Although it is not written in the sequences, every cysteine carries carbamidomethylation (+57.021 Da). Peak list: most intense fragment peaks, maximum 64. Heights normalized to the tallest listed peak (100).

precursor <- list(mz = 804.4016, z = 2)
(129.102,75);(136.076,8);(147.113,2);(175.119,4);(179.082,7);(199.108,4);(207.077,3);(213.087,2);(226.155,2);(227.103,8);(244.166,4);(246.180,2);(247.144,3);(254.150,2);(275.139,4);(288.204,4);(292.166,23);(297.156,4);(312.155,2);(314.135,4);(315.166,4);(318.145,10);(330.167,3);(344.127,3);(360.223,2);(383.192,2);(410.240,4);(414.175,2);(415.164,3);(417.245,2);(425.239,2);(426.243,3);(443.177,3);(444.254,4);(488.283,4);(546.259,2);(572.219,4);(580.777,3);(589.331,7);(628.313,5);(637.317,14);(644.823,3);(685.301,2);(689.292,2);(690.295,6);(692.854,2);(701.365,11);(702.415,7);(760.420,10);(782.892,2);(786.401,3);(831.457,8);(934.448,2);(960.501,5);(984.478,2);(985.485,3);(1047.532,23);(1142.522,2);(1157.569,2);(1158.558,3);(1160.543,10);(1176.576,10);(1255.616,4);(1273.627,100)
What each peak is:
mz,ion
288.204,y2+
417.245,y3+
488.283,y4+
589.331,y5+
702.415,y6+
831.457,y7+
960.501,y8+
1047.532,y9+
1176.576,y10+
1273.627,y11+
637.317,y11++
701.365,y12++
207.077,b1+
1158.558,y10-H2O+
1255.616,y11-H2O+
628.313,y11-H2O++
692.854,y12-NH3++
318.145,b2-NH3+
179.082,a1+
199.108,internal-PE-CO
226.155,internal-KP
227.103,internal-PE
314.135,internal-PES
443.177,internal-PESE
572.219,internal-PESEE
685.301,internal-PESEEL
136.076,imm(Y)
Proposed peptide: [Carbamyl]-YKPESEELTAERI
Assignment confidence: near certain
Formula: C69H110N18O26; Calculated monoisotopic mass: 1606.7839 Da; Precursor mass error: +3.0 ppm; Protein match: Protein disulfide-isomerase (P4HB, P07237); Taxon: Homo sapiens; Precursor neutral mass: 1606.789 Da; Stretches of unproven order: R12-I13

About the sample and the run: Sample source (organism): Homo sapiens. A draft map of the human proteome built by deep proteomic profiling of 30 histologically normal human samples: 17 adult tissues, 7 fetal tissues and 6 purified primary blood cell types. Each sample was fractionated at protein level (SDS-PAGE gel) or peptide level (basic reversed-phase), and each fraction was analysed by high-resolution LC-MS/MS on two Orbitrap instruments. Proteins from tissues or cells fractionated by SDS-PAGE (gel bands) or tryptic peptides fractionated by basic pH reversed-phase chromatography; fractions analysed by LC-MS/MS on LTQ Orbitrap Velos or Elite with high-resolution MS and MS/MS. Conditions of this sample: clinical group: histologically normal; time: adult; material: monocytes; extract: basic reversed-phase peptide fractionation; method: basic reversed-phase fractionation, LTQ Orbitrap Elite; fraction: 12. The experiment used HCD for fragmentation.